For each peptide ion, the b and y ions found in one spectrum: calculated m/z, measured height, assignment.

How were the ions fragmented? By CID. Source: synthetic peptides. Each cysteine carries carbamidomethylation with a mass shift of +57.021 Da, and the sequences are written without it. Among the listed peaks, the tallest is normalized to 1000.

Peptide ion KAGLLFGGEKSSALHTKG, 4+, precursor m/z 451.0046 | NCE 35
129.08  53 = b3++
148.09  1 = y4+++
153.09  3 = y3++
200.14  20 = b2
204.13  29 = y2
221.62  181 = y4++
238.47  5 = y7+++
242.17  90 = b5++
257.16  5 = b3
267.48  3 = y8+++
278.17  50 = y5++
305.18  145 = y3
310.18  38 = y9+++
313.68  21 = y6++
315.70  19 = b6++
334.53  1 = b10+++
344.21  14 = b7++
353.19  101 = y10+++
357.20  19 = y7++
363.54  8 = b11+++
370.24  93 = b4
372.20  80 = y11+++
372.72  21 = b8++
391.21  325 = y12+++
400.72  57 = y8++
416.23  17 = b13+++
437.25  51 = b9++
440.23  493 = y13+++
442.24  1000 = y4
464.76  102 = y9++
477.92  151 = y14+++
483.33  351 = b5
499.61  63 = b15+++
501.29  14 = b10++
515.62  131 = y15+++
529.29  46 = y10++
533.29  22 = b16+++
534.63  477 = y16+++
544.81  14 = b11++
555.32  64 = y5
558.31  638 = y17+++
575.99  18 = b17+++
586.31  827 = y12++
588.32  40 = b12++
623.84  139 = b13++
626.36  28 = y6
630.40  84 = b6
659.84  518 = y13++
680.39  102 = b14++
687.42  17 = b7
713.39  32 = y7
716.38  446 = y14++
744.44  10 = b8
748.91  1 = b15++
772.93  77 = y15++
799.44  4 = b16++
800.43  50 = y8
801.44  97 = y16++
836.95  1 = y17++
863.49  1 = b17++
873.48  30 = b9
928.52  5 = y9
1001.58  5 = b10
1057.56  1 = y10
1088.61  1 = b11
1246.68  1 = b13

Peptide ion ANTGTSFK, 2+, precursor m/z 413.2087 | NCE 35
147.11  76 = y1
186.09  418 = b2
270.14  51 = y5++
287.14  286 = b3
294.18  56 = y2
320.67  61 = y6++
344.16  34 = b4
377.69  159 = y7++
381.21  205 = y3
445.20  35 = b5
482.26  79 = y4
539.28  525 = y5
640.33  1000 = y6
679.30  54 = b7
754.37  54 = y7

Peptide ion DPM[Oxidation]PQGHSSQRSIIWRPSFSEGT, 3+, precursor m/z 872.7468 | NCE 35
306.13  1 = y3
360.12  6 = b3
390.16  1 = b7++
393.16  2 = y4
457.18  2 = b4
477.19  1 = b9++
540.23  5 = y5
541.22  1 = b10++
585.23  5 = b5
590.29  2 = y10++
619.27  4 = b11++
627.26  3 = y6
642.26  5 = b6
646.84  1 = y11++
662.79  6 = b12++
690.35  5 = y12++
719.33  29 = b13++
724.31  24 = y7
768.40  17 = y13++
775.87  46 = b14++
779.31  13 = b7
832.43  9 = y14++
875.95  6 = y15++
880.42  11 = y8
919.46  58 = y16++
946.96  21 = b16++
953.38  4 = b9
987.99  49 = y17++
995.49  3 = b17++
1016.50  102 = y18++
1066.50  25 = y9
1080.53  26 = y19++
1081.44  11 = b10
1112.54  11 = b19++
1129.06  1000 = y20++
1156.06  3 = b20++
1179.58  35 = y10
1202.58  24 = y21++
1220.58  14 = b21++
1249.09  5 = b22++
1251.10  1 = y22++
1292.66  4 = y11
1324.57  1 = b12
1379.70  7 = y12
1437.65  1 = b13
1535.80  1 = y13
1663.86  1 = y14

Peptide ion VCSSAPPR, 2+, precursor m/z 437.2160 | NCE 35
175.12  200 = y1
220.63  43 = y4++
260.11  502 = b2
264.15  10 = y5++
272.17  69 = y2
347.14  112 = b3
369.22  618 = y3
387.68  448 = y7++
434.17  4 = b4
440.26  8 = y4
505.21  229 = b5
527.29  263 = y5
614.33  1000 = y6
699.31  33 = b7
774.36  22 = y7

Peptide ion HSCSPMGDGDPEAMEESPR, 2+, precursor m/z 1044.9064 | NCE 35
359.20  126 = y3
385.13  46 = b3
465.17  19 = b9++
472.16  138 = b4
488.25  210 = y4
523.23  14 = y9++
569.21  33 = b5
571.21  23 = b11++
580.75  16 = y10++
609.26  21 = y11++
617.29  249 = y5
671.25  57 = b13++
695.28  14 = y13++
700.25  130 = b6
748.33  161 = y6
757.28  158 = b7
801.29  45 = b15++
809.33  252 = y15++
819.37  744 = y7
852.85  126 = y16++
872.30  1000 = b8
909.32  61 = b17++
929.32  89 = b9
932.86  77 = y17++
948.41  20 = y8
976.38  127 = y18++
1045.46  46 = y9
1141.40  7 = b11
1160.49  69 = y10
1217.51  987 = y11
1270.45  108 = b12
1332.54  110 = y12
1341.48  60 = b13
1389.56  200 = y13
1472.52  127 = b14
1520.60  42 = y14
1601.57  78 = b15
1617.65  311 = y15
1704.68  152 = y16
1730.61  74 = b16
1817.64  62 = b17
1864.71  88 = y17
1914.69  65 = b18
1951.75  8 = y18

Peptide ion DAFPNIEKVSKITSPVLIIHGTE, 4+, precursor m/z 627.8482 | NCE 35
187.07  26 = b2
222.10  1 = y4++
249.11  17 = y2
306.13  17 = y3
334.14  68 = b3
335.18  69 = y6++
391.72  223 = y7++
410.56  8 = b11+++
431.19  6 = b4
441.26  9 = y8++
443.19  49 = y4
448.25  8 = b12+++
458.23  12 = b8++
469.95  9 = y13+++
481.93  17 = b13+++
489.78  73 = y9++
507.77  20 = b9++
510.94  14 = b14+++
531.98  36 = y15+++
533.30  31 = y10++
543.29  337 = b15+++
545.24  67 = b5
551.28  5 = b10++
556.27  424 = y5
574.68  44 = y16+++
576.32  132 = b16+++
583.82  46 = y11++
614.01  353 = b17+++
615.33  63 = b11++
617.69  19 = y17+++
640.37  12 = y12++
651.71  82 = b18+++
655.39  13 = y18+++
658.32  22 = b6
669.36  352 = y6
693.40  26 = y19+++
704.41  25 = y13++
722.40  54 = b13++
725.75  639 = y20+++
747.93  43 = y14++
754.09  162 = b21+++
765.91  178 = b14++
774.77  780 = y21+++
782.44  479 = y7
787.78  619 = b22+++
797.46  13 = y15++
798.45  25 = y22+++
814.44  36 = b15++
861.51  10 = y16++
863.97  1000 = b16++
881.51  19 = y8
915.46  6 = b8
920.51  367 = b17++
977.06  34 = b18++
978.56  23 = y9
982.57  7 = y18++
1014.53  22 = b9
1033.60  3 = b19++
1039.60  3 = y19++
1065.59  3 = y10
1101.56  10 = b10
1130.64  1 = b21++
1161.66  1 = y21++
1166.64  3 = y11
1342.74  3 = b12
1407.82  1 = y13
1494.85  1 = y14

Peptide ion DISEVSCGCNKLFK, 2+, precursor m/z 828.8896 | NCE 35
294.18  129 = y2
316.15  96 = b3
407.27  105 = y3
445.19  64 = b4
513.75  25 = y8++
535.36  46 = y4
544.26  89 = b5
557.26  67 = y9++
606.80  112 = y10++
625.76  48 = b11++
631.29  62 = b6
649.40  68 = y5
671.32  48 = y11++
682.30  22 = b12++
714.83  604 = y12++
755.84  20 = b13++
771.38  349 = y13++
791.32  41 = b7
809.43  55 = y6
848.35  10 = b8
866.46  281 = y7
1008.38  39 = b9
1026.49  315 = y8
1113.52  1000 = y9
1122.42  21 = b10
1212.59  241 = y10
1250.51  42 = b11
1341.63  55 = y11
1363.60  230 = b12
1428.66  56 = y12
1510.67  138 = b13

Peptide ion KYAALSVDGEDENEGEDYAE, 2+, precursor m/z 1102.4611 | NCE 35
363.20  40 = b3
382.16  50 = y3
434.24  118 = b4
497.19  59 = y4
547.32  495 = b5
575.27  31 = b11++
626.23  23 = y5
634.36  156 = b6
683.25  160 = y6
733.42  572 = b7
812.29  127 = y7
848.45  732 = b8
854.37  59 = b16++
905.47  109 = b9
911.88  303 = b17++
926.34  244 = y8
993.42  515 = b18++
1028.93  1000 = b19++
1034.52  603 = b10
1055.38  162 = y9
1149.54  306 = b11
1170.41  155 = y10
1278.58  373 = b12
1299.45  41 = y11
1356.47  513 = y12
1392.63  288 = b13
1471.50  439 = y13
1521.67  577 = b14
1570.57  275 = y14
1578.69  80 = b15
1657.60  392 = y15
1707.73  360 = b16
1770.68  90 = y16
1822.76  212 = b17
1841.72  103 = y17
1912.76  64 = y18
1985.82  31 = b18

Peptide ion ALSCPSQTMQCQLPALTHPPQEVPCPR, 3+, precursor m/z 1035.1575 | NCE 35
379.19  11 = y6++
432.19  54 = b4
432.20  54 = y3
443.22  6 = y7++
529.24  63 = b5
529.26  63 = y4
540.27  60 = y9++
608.80  18 = y10++
616.28  24 = b6
628.32  74 = y5
659.32  29 = y11++
715.86  59 = y12++
744.33  36 = b7
751.38  30 = y13++
757.37  59 = y6
799.91  322 = y14++
845.38  88 = b8
856.45  155 = y15++
885.42  154 = y7
920.48  81 = y16++
976.42  59 = b9
982.48  103 = y8
1000.50  205 = y17++
1012.97  196 = b18++
1061.50  11 = b19++
1064.52  113 = y18++
1079.53  174 = y9
1104.48  55 = b10
1110.02  36 = b20++
1130.05  150 = y19++
1180.57  329 = y20++
1216.59  101 = y10
1238.57  57 = b22++
1244.60  96 = y21++
1264.51  49 = b11
1288.11  95 = b23++
1288.11  95 = y22++
1317.64  11 = y11
1336.64  1000 = b24++
1336.64  1000 = y23++
1392.57  23 = b12
1416.65  101 = b25++
1416.66  101 = y24++
1430.72  22 = y12
1460.17  69 = y25++
1501.76  19 = y13
1505.65  77 = b13
1516.71  10 = y26++
1598.81  9 = y14
1673.74  23 = b15
1711.89  5 = y15
1839.95  4 = y16
1887.88  4 = b17

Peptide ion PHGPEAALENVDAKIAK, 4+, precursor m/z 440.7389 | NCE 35
147.11  41 = y1
166.12  36 = y3++
177.46  52 = y5+++
195.10  12 = b4++
218.15  16 = y2
230.17  12 = y4++
235.12  46 = b2
259.62  101 = b5++
265.69  74 = y5++
292.14  30 = b3
295.14  126 = b6++
323.20  41 = y6++
329.85  44 = y9+++
330.66  287 = b7++
367.55  322 = y10+++
372.73  47 = y7++
387.20  144 = b8++
389.19  114 = b4
391.23  242 = y11+++
414.91  131 = y12+++
429.76  370 = y8++
451.72  57 = b9++
457.92  22 = y13+++
459.33  14 = y4
477.24  13 = b14+++
490.27  86 = y14+++
494.28  839 = y9++
508.74  68 = b10++
509.28  28 = y15+++
514.94  48 = b15+++
518.24  76 = b5
530.37  85 = y5
550.82  1000 = y10++
554.97  116 = y16+++
558.28  37 = b11++
586.34  323 = y11++
589.27  154 = b6
615.79  34 = b12++
621.86  181 = y12++
645.39  30 = y6
651.31  17 = b13++
660.31  207 = b7
686.38  7 = y13++
715.36  76 = b14++
744.46  4 = y7
763.41  3 = y15++
771.90  3 = b15++
773.39  15 = b8
831.94  1 = y16++
858.50  4 = y8
902.44  1 = b9